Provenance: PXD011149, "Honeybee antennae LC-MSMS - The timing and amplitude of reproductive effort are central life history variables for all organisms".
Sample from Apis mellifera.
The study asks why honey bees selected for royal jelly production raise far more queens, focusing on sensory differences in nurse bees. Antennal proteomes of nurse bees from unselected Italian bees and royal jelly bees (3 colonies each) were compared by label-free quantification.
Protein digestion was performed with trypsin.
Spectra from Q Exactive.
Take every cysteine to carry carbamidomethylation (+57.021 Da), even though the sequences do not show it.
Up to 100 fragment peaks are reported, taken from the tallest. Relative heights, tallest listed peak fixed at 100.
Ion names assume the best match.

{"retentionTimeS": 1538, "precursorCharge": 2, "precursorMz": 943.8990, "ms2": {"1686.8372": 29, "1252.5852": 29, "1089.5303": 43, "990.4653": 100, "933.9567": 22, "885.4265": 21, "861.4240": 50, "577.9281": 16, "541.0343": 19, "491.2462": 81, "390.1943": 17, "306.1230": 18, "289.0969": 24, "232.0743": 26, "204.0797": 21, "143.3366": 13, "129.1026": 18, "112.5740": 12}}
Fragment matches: 129.1026 y1-H2O, 204.0797 a2, 232.0743 b2, 289.0969 b3, 390.1943 y4, 491.2462 y5, 861.4240 y9, 990.4653 y10, 1089.5303 y11, 1252.5852 y12
Proposed peptide: CAGCGEYVEGDVVTAGDK
P(correct): 0.90
Close rivals: none
Elemental formula: C76H119N21O31S2
Calculated monoisotopic mass: 1885.7822 Da
Precursor error: +0.6 ppm
Explained intensity: 73%
Backbone bonds with an ion: 8 of 17
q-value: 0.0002
Protein match: Actin-binding LIM protein 2 isoform X13 (LOC726349, A0A7M7MUZ3)
Species: Apis mellifera
Observed mass: 1885.783 Da
Order not fixed by the main ion series: C1-A2, C4-E6, G10-V13, A15-K18